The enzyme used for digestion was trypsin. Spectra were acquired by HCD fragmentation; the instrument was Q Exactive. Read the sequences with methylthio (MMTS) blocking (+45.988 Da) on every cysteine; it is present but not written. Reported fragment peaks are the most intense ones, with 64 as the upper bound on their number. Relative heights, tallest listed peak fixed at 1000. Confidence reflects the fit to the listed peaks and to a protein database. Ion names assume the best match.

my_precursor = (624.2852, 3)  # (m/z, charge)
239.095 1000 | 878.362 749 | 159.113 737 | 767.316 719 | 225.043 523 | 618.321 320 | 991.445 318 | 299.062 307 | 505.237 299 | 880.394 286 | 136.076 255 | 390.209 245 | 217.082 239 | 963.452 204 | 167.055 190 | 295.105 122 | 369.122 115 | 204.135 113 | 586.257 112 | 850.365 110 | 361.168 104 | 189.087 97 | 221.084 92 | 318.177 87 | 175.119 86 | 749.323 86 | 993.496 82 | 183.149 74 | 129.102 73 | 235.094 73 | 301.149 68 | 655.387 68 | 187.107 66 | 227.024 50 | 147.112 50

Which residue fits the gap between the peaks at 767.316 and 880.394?
For a gap of 113.078, the match is leucine or isoleucine (L/I), with residue mass 113.084.

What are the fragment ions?
mz,ion
878.362,b7
767.316,y6
618.321,y5
991.445,b8
505.237,y4
880.394,y7
136.076,imm(Y)
390.209,y3
963.452,a8
586.257,b5
850.365,a7
175.119,y1
749.323,b6
993.496,y8
301.149,y5-NH3++

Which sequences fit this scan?
  ADRDQYELLCLDNTR - 0.99

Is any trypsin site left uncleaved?
1, namely after R3.

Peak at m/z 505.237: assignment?
The peak at m/z 505.237 comes from y4, that is, the last 4 residues (DNTR), charge 1+.

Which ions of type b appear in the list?
b5, b6, b7 and b8.

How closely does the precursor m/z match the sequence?
Since the calculated m/z is 624.2856, the error works out to -0.6 ppm.